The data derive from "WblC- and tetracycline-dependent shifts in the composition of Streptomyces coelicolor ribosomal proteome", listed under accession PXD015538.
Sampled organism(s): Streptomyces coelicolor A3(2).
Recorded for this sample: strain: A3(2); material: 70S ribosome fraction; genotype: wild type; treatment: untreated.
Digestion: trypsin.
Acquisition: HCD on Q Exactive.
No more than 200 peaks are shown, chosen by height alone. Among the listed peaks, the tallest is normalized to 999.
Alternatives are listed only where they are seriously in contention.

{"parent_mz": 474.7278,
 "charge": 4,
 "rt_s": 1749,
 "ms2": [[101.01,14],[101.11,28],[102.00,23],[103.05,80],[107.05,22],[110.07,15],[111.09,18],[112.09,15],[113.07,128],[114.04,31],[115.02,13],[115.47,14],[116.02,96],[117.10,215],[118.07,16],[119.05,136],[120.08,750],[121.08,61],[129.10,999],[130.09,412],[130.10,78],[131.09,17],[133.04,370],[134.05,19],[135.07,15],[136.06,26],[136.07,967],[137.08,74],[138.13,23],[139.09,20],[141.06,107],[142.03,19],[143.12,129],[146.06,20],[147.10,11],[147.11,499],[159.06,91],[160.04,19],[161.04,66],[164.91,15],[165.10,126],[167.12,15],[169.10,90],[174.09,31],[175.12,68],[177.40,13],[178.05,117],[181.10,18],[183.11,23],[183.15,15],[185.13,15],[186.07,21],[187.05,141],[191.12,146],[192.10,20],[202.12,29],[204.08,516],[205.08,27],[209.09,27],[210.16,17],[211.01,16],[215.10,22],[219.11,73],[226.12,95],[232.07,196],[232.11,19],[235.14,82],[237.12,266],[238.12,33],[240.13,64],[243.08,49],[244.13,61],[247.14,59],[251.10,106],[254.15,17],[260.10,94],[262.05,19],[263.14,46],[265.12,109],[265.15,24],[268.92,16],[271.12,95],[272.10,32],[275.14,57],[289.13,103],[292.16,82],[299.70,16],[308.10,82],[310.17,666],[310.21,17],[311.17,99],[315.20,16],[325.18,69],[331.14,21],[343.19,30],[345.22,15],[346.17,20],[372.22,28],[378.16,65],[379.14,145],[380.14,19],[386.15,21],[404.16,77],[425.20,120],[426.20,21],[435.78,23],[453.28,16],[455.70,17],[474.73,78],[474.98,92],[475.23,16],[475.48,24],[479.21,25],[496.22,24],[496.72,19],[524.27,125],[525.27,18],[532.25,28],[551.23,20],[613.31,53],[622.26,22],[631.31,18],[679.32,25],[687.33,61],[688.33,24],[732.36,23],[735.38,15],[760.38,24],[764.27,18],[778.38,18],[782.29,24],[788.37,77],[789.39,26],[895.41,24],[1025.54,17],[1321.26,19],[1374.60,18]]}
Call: VC(cam)AFC(cam)KDKVTYVDYK (secure)
Modified residues: carbamidomethylation on C2 and carbamidomethylation on C5; Formula: C85H130N20O25S2; Intensity explained: 55%; Cleavages seen: 8 of 14; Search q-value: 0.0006; Species: Streptomyces coelicolor; Measured neutral mass: 1894.882 Da; Order taken from the database: V1-C2, F4-V9
Annotated peaks:
147.11: y1
310.17: y2
425.20: y3
524.27: y4
687.33: y5
788.37: y6
260.10: b2
331.14: b3
129.10: y1-H2O
130.09: y1-NH3
292.16: y2-H2O
496.22: b8-H2O 2+
232.11: a2
474.73: precursor 4+
343.19: int. DKV
372.22: int. KDK
378.16: int. YVD
379.14: int. C(cam)AF
404.16: int. C(cam)KD
479.21: int. TYVD
532.25: int. C(cam)KDK
551.23: int. FC(cam)KD
101.11: imm(K)
120.08: imm(F)
133.04: imm(C(cam))
136.07: imm(Y)
121.08: imm(F) M+1
130.10: y1-H2O M+1
131.09: y1-NH3 M+1
134.05: imm(C(cam)) M+1
137.08: imm(Y) M+1
311.17: y2 M+1
380.14: int. C(cam)AF M+1
426.20: y3 M+1
474.98: precursor 4+ M+1
496.72: b8-H2O 2+ M+1
525.27: y4 M+1
688.33: y5 M+1